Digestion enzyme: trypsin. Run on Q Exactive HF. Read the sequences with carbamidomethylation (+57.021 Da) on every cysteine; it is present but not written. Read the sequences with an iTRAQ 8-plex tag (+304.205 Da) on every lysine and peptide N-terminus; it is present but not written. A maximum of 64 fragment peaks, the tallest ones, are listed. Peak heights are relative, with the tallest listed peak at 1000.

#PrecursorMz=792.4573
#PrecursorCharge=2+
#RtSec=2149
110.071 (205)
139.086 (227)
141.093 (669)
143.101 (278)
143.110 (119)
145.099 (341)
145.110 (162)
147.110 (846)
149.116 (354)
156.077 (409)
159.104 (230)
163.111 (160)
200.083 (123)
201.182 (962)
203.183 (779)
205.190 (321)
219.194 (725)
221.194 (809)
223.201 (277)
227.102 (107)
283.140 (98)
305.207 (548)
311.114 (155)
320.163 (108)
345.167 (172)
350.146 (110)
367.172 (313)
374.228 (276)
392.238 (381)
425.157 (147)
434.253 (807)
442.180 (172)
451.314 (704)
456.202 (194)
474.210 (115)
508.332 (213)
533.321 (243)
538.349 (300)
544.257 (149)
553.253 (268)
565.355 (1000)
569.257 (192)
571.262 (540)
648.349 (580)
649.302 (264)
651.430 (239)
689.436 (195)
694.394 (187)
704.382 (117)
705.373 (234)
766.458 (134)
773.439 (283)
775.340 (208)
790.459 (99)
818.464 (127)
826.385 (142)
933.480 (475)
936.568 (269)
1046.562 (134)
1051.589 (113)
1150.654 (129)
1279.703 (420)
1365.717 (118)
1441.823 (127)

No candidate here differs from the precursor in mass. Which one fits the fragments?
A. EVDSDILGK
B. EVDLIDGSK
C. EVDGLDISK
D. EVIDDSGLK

Option C, EVDGLDISK.

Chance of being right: 0.99
Ions assigned: 434.25 [b1]; 451.31 [y1]; 533.32 [b2]; 538.35 [y2]; 648.35 [b3]; 651.43 [y3]; 705.37 [b4]; 766.46 [y4]; 790.46 [a5]; 818.46 [b5]; 933.48 [b6]; 936.57 [y6]; 1046.56 [b7]; 1051.59 [y7]; 1150.65 [y8]